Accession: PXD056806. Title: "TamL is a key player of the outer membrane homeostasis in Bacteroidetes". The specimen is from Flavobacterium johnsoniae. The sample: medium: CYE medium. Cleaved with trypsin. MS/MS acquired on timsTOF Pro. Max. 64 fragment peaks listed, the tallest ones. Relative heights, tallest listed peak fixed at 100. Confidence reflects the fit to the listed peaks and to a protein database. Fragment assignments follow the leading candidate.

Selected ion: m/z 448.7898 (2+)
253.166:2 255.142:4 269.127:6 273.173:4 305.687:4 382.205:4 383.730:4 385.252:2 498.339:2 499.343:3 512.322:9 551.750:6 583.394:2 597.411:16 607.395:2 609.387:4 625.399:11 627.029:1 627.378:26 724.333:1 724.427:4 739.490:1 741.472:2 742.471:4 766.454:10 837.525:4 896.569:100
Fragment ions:
y3 +IPR 385.25
y4 +L 498.34
y5 +E 627.38
b4 512.32
b5 +I 625.40
y2-NH3 255.14
y5-NH3(2+) 305.69
y6-NH3 766.45
y6-NH3(2+) 383.73
b2-NH3 253.17
b3-NH3 382.21
b5-H2O 607.40
First choice: LRELIPR - 0.99
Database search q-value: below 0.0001; Observed mass: 895.565 Da